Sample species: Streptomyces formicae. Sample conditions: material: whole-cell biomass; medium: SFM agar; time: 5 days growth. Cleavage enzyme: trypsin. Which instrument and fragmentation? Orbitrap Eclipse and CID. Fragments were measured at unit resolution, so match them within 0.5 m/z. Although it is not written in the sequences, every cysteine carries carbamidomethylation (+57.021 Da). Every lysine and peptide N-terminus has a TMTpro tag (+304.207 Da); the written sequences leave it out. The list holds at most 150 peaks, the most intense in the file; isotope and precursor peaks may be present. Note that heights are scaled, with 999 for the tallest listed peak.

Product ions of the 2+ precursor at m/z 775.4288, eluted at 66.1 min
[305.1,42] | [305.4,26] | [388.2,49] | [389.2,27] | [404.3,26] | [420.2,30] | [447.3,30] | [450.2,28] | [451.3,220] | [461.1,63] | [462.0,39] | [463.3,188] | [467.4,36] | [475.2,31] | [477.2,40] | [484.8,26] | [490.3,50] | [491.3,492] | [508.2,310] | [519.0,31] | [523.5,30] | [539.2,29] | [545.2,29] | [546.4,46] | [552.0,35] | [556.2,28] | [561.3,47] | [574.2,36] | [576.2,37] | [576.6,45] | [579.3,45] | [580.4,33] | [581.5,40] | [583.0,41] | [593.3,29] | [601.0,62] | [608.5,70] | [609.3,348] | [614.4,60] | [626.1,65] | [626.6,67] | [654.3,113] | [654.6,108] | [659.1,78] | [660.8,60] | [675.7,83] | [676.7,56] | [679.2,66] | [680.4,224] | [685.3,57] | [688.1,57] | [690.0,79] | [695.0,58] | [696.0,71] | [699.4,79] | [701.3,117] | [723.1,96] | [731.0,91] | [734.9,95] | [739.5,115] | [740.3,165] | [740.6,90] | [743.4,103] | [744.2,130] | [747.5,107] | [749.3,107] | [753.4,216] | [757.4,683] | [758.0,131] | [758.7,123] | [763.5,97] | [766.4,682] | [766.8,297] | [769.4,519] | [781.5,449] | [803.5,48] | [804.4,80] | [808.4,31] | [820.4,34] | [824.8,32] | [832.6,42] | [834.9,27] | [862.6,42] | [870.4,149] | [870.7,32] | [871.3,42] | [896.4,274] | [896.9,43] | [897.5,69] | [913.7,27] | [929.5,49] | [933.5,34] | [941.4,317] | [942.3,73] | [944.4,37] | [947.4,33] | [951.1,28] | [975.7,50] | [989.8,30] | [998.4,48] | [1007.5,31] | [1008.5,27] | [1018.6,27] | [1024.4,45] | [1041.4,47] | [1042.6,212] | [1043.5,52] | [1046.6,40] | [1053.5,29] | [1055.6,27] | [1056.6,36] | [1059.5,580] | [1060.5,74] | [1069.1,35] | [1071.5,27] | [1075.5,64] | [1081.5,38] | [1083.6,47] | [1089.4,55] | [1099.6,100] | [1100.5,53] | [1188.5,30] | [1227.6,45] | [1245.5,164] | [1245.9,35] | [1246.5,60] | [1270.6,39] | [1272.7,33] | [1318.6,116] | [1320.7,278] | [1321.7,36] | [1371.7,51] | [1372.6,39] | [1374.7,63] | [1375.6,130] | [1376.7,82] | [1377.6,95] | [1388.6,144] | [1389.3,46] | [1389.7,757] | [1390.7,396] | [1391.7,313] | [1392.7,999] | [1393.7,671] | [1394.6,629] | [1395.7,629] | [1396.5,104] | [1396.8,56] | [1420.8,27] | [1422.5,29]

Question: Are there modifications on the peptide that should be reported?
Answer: Nope.

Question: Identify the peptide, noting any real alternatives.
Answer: WYDTATGK (very high, 99%)

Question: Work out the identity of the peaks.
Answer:
* 766.4 = precursor-H2O++
* 1059.5 = y7+
* 769.4 = b3+
* 491.3 = b1+
* 781.5 = y5+
* 609.3 = y3+
* 941.4 = b5+
* 508.2 = y2+
* 896.4 = y6+
* 680.4 = y4+
* 451.3 = y1+
* 1042.6 = b6+ or y7-NH3+
* 463.3 = a1+
* 870.4 = b4+
* 654.3 = b2+
* 1099.6 = b7+
* 763.5 = y5-H2O+
* 1060.5 = y7+ isotope
* 942.3 = b5+ isotope
* 1100.5 = b7+ isotope
* 490.3 = y2-H2O+
* 1081.5 = b7-H2O+

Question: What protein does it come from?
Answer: Alpha-glucosidase (KY5_1123, A0A291Q332), residues 677 to 684.

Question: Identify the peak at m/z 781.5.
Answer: At m/z 781.5: y5+, corresponding to the last 5 residues (TATGK), charge 1+.

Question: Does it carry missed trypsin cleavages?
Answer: No site was missed.